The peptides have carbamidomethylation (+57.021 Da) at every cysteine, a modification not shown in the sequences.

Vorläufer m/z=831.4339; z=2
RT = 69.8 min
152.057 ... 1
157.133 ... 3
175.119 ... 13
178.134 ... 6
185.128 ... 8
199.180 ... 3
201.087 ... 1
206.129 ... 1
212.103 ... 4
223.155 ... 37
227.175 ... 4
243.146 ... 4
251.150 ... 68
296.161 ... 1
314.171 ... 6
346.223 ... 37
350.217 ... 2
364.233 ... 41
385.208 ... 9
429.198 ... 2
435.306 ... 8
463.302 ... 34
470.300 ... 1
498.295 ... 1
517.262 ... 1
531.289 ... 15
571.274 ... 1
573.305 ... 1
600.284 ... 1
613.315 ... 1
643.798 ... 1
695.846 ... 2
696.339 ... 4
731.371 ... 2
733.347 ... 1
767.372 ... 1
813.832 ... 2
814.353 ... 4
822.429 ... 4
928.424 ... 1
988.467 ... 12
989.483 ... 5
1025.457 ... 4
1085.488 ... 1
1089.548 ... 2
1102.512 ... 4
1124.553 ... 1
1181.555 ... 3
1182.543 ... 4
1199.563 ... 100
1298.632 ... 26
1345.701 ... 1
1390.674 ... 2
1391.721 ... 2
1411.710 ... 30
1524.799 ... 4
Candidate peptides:
1. HLIVPNPSASDQLDR (confidence 99%)
Theoretical neutral mass: 1660.8533 Da; Intensity explained: 84%; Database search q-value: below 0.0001; Protein match: TRAP transporter small permease protein (SPO2572, Q5LQC0); Organism: Ruegeria pomeroyi; Observed mass: 1660.853 Da; Order taken from the database: P7-A9, S10-D11, Q12-D14
Marked peaks:
  1199.563 y11
  251.150 b2
  364.233 b3
  223.155 a2
  346.223 b3-H2O
  463.302 b4
  1411.710 y13
  1298.632 y12
  531.289 y4
  175.119 y1
  988.467 y9
  435.306 a4
  227.175 internal-LI
  1102.512 y10
  1524.799 y14
  212.103 internal-PN
  1182.543 y11-NH3
  822.429 precursor-H2O²⁺
  1181.555 y11-H2O
  199.180 internal-LI-CO
  1085.488 y10-NH3
  600.284 y11²⁺
  733.347 y6

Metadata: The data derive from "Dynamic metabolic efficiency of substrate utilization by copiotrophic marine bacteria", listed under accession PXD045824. Species in the dataset: Alteromonas macleodii and Ruegeria pomeroyi DSS-3. Sample conditions: strain: DSS-3; material: cells; medium: acetate. The protein sample was treated with trypsin for digestion. Mass spectrometer: Orbitrap Fusion.